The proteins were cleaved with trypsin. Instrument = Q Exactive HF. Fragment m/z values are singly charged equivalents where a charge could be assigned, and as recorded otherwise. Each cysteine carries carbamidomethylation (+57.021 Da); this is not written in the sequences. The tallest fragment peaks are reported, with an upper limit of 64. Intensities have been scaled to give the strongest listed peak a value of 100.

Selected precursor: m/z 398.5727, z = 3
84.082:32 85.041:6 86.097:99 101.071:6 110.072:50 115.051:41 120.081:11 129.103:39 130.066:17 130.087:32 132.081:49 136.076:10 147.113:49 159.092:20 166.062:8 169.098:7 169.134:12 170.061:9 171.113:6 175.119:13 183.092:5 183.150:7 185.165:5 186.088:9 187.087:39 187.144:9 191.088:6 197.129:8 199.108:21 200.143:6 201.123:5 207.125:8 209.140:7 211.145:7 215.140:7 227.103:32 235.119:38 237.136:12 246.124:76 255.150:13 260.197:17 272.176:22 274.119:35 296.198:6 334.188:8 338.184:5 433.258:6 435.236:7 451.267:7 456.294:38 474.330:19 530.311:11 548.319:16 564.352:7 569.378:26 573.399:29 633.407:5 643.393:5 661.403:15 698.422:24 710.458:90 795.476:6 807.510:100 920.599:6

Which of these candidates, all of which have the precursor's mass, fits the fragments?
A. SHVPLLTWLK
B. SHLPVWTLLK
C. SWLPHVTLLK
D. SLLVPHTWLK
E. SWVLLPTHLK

Candidate C, SWLPHVTLLK.

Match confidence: confident
Peak annotations: 807.51 = y(7), 86.10 = imm L/I, 710.46 = y(6), 246.12 = a(2), 110.07 = imm H, 147.11 = y(1), 129.10 = y(1)-H2O, 235.12 = int(PH), 274.12 = b(2), 84.08 = imm K-NH3, 130.09 = y(1)-NH3, 573.40 = y(5), 159.09 = imm W, 474.33 = y(4), 260.20 = y(2), 548.32 = int(PHVTL), 661.40 = int(PHVTLL), 237.14 = int(HV), 187.14 = y(3)++, 197.13 = int(TL-H2O), 207.13 = int(PH-CO), 334.19 = int(PHV), 183.15 = int(LP-CO), 209.14 = int(HV-CO), 451.27 = int(HVTL), 435.24 = int(PHVT), 215.14 = int(TL), 211.15 = int(LP), 920.60 = y(8), 338.18 = int(HVT), 201.12 = int(VT)